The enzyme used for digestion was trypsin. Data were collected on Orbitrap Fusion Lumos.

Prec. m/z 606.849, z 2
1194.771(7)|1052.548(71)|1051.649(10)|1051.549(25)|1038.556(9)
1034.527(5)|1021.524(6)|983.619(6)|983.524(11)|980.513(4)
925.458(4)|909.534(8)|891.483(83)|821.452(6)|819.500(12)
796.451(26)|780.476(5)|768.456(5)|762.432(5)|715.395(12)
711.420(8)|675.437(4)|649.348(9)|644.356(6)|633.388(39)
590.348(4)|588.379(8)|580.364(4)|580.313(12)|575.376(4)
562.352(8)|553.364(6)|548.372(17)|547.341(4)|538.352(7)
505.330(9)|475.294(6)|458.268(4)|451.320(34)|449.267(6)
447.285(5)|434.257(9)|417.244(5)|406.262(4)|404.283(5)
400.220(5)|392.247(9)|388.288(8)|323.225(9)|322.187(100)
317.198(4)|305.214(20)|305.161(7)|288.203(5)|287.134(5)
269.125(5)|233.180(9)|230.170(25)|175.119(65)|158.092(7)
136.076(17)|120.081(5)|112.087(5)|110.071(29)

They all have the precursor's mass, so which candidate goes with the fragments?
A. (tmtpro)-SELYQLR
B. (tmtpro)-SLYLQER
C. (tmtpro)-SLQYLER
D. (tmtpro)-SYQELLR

C - (tmtpro)-SLQYLER.

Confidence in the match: high
Ions assigned: Imm-R-NH3 112.087, Imm-Y 136.076, y1-NH3 158.092, y1 175.119, y2-NH3 287.134, tag ion 305.214, b1 392.247, y3-NH3 400.220, y3 417.244, b2 505.330, y4 580.313, b3 633.388, a4 768.456, b4 796.451, y6 821.452, b5 909.534